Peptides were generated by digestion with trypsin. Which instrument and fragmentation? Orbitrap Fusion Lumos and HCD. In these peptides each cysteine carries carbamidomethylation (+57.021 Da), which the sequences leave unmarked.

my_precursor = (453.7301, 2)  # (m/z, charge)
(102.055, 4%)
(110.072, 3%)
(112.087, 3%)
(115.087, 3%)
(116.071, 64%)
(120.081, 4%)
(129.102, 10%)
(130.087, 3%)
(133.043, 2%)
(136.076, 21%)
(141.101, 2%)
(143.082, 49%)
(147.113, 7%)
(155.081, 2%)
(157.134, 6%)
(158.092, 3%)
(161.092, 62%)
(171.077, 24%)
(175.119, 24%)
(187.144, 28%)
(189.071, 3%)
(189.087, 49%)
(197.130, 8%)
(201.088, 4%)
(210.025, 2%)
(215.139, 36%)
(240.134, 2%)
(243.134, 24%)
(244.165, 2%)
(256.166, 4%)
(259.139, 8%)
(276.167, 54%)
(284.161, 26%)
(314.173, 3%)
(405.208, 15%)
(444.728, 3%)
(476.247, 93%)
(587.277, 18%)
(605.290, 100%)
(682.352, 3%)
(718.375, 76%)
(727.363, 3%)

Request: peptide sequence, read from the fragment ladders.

For the precursor at m/z 453.7301 in charge state 2+, the neutral mass is 905.446 Da.

The y ions, taken from the C-terminus, build up from water plus a proton (19.018):
y1 175.119: +156.101 = R
y2 276.167: +101.048 = T
y3 405.208: +129.041 = E
y4 476.247: +71.039 = A
y5 605.290: +129.043 = E
y6 718.375: +113.085 = L/I
Difference between MH+ and the last y ion: 188.08 = a gap consistent with G + M, or S + T

Partial sequence: (188.08 Da)LEAETR. L is written for L/I.

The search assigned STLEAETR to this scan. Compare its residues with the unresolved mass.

188.08: ST, 188.080 by calculation
The whole peptide comes to 905.445 Da, against 905.446 measured.

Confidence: very high
Peak labels:
y(5): 605.29
y(4): 476.25
y(6): 718.38
a(2): 161.09
y(2): 276.17
b(2): 189.09
TL internal: 215.14
TL-CO internal: 187.14
b(3)-H2O: 284.16
b(2)-H2O: 171.08
y(1): 175.12
LE internal: 243.13
y(5)-H2O: 587.28
y(3): 405.21
y(2)-NH3: 259.14
TL-H2O internal: 197.13
Imm-E: 102.06
EA internal: 201.09
Imm-R-NH3: 112.09
LEA internal: 314.17
p-H2O++: 444.73
y(1)-NH3: 158.09